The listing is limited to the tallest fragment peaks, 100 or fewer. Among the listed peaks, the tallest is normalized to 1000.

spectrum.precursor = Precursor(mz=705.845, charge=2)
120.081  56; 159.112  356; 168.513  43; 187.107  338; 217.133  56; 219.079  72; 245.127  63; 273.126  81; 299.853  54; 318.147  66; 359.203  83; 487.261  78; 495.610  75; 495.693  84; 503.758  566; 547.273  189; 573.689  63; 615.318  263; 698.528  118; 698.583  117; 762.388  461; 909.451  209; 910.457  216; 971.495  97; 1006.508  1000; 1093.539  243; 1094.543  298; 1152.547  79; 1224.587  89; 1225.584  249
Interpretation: SVMSPFFQQSPR
Confidence: confident, 99%
Runners-up: nothing close
Calculated monoisotopic mass: 1409.6762 Da; Cleavages seen: 8 of 11; Protein match: Phosphoprotein phosphatase 2A regulatory subunit (SS50377_14276, V6LM32); Organism: Spironucleus salmonicida; Residues the ladder does not order: S1-V2, S10-R12
What each peak is:
- immonium F, 120.081
- a2, 159.112
- b2, 187.107
- int. PF-CO, 217.133
- int. MS, 219.079
- int. PF, 245.127
- b3, 318.147
- y3, 359.203
- y4, 487.261
- y8++, 503.758
- y9++, 547.273
- y5, 615.318
- y6, 762.388
- y7, 909.451
- y7 iso1, 910.457
- y8, 1006.508
- y9, 1093.539
- y9 iso1, 1094.543
- y10, 1224.587

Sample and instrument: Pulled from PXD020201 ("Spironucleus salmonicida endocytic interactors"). The sample originates from Spironucleus salmonicida. Experimental condition: extract: native anti-HA co-immunoprecipitation eluate. Protein cleavage by trypsin. Source instrument: Orbitrap Fusion Lumos.